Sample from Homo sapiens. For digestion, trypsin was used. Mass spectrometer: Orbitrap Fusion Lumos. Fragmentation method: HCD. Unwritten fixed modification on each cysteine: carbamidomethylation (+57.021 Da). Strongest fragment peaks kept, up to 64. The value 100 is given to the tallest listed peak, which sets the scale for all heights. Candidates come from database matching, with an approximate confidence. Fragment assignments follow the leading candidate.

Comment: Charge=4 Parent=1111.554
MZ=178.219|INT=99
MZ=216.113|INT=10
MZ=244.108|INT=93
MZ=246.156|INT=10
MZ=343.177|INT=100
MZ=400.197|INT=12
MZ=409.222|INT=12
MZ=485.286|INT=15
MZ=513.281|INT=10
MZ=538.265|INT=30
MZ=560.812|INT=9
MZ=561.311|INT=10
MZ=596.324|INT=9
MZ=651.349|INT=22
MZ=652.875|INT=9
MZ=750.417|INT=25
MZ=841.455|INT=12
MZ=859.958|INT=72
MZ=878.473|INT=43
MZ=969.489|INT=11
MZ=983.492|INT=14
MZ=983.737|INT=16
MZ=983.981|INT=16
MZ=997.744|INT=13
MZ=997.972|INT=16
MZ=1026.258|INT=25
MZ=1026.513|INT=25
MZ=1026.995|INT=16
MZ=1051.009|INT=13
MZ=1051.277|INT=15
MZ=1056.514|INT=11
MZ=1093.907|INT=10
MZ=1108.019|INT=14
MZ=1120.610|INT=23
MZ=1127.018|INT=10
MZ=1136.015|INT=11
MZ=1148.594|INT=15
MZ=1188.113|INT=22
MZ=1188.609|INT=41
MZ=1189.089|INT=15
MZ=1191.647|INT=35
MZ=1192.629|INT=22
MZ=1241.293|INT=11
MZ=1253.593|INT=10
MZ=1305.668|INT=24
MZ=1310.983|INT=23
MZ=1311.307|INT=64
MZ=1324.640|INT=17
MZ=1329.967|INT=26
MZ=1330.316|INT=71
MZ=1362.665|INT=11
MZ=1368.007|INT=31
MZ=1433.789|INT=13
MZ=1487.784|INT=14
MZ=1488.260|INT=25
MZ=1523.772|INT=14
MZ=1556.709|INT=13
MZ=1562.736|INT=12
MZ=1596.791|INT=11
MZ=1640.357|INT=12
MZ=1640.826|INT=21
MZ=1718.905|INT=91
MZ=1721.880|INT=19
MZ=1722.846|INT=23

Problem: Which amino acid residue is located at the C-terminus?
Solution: Arginine, i.e. R.

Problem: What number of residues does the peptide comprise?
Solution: Its length is 38 residues.

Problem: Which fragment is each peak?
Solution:
y2	246.156
y3	409.222
y4	538.265
y5	651.349
y6	750.417
y7	878.473
y8	1120.610
y8++	560.812
y9	1191.647
y9++	596.324
y10++	652.875
y11	1433.789
y14	1718.905
y14++	859.958
y20++	1188.113
y25++	1487.784
y27++	1596.791
y28++	1640.357
y28+++	1093.907
y29++	1721.880
y33+++	1310.983
y34+++	1329.967
b2	244.108
b3	343.177
b5	513.281
b14	1556.709
b9-H2O	983.492
a2	216.113
a5	485.286
y8++ M+1	561.311
y20++ M+1	1188.609
y33+++ M+1	1311.307

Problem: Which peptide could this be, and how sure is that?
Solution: GWVLGPNNYYSFASQQQKPEDTTIPSTELAK(gg)QVIEYAR, probability 0.99

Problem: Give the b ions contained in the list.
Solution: b2, b3, b5 and b14.

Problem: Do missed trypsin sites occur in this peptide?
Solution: None were missed.